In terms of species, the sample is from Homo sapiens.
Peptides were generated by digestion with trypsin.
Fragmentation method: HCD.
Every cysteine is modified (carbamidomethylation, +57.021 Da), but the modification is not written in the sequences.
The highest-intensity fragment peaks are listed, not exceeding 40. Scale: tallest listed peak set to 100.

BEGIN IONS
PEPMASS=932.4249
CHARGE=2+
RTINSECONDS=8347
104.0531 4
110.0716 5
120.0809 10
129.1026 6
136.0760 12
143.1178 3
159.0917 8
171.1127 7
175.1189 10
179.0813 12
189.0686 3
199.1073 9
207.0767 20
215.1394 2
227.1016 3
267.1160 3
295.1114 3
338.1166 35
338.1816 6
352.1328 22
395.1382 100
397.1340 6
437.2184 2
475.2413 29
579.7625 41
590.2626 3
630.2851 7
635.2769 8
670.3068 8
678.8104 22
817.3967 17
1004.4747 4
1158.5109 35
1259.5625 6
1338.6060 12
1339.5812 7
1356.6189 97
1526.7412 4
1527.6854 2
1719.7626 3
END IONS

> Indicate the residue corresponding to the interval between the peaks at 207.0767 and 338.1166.
Observed difference: 131.0399. Matching residue: methionine (M). Residue mass: 131.0405.

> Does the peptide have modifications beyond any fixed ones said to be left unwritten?
Yes. Present: carbamylation on the N-terminus.

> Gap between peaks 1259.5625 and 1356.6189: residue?
For a gap of 97.0564, the match is proline (P), with residue mass 97.0528.

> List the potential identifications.
[Carbamyl]-YMGLPTPEDNLDHYR
P(correct): 99%

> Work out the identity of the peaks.
175.1189 -> y1, 338.1816 -> y2, 475.2413 -> y3, 590.2626 -> y4, 817.3967 -> y6, 1158.5109 -> y9, 579.7625 -> y9 2+, 1259.5625 -> y10, 630.2851 -> y10 2+, 1356.6189 -> y11, 678.8104 -> y11 2+, 207.0767 -> b1, 338.1166 -> b2, 395.1382 -> b3, 1338.6060 -> y11-H2O, 1339.5812 -> y11-NH3, 179.0813 -> a1, 143.1178 -> int GL-CO, 171.1127 -> int GL, 189.0686 -> int MG, 199.1073 -> int PT, 227.1016 -> int PE, 104.0531 -> immonium M, 110.0716 -> immonium H, 136.0760 -> immonium Y